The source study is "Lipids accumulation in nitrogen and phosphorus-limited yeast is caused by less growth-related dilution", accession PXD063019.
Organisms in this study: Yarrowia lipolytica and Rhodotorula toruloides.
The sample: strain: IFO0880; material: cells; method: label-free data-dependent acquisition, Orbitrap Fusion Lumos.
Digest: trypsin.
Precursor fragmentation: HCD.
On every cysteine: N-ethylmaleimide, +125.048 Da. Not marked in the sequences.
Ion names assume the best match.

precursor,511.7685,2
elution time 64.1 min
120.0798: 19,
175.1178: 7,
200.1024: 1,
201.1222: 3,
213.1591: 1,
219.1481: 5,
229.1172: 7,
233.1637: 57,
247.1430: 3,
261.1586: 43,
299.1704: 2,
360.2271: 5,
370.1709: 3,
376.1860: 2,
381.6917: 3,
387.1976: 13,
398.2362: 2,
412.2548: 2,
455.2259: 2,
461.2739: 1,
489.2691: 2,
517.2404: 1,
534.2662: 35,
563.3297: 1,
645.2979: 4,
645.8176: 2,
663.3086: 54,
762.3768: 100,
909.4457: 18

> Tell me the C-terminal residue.
Arginine (R)

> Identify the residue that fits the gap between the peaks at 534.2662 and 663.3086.
The gap equals 129.0424 and corresponds to glutamate (E), which has a residue mass of 129.0426.

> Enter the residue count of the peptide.
8 amino acid residues.

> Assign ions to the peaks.
y1 +R = 175.1178, y3 +PD = 387.1976, y4 +F = 534.2662, y5 +E = 663.3086, y6 +V = 762.3768, y6^2+ = 381.6917, y7 +F = 909.4457, y7^2+ = 455.2259, b2 +LF = 261.1586, b3 +V = 360.2271, b4 +E = 489.2691, y3-NH3 = 370.1709, y4-NH3 = 517.2404, y5-H2O = 645.2979, a2 = 233.1637, a4 = 461.2739, internal VE-CO = 201.1222, internal FV-CO = 219.1481, internal VE = 229.1172, internal FV = 247.1430, internal FVE = 376.1860, immonium F = 120.0798

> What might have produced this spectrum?
1) LFVEFPDR [confident]

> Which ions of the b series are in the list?
b2, b3 and b4.

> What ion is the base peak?
m/z 762.3768 corresponds to y6, i.e. the last 6 residues (VEFPDR), charge 1+.

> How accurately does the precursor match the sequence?
The expected m/z is 511.7689, making the error -0.8 ppm.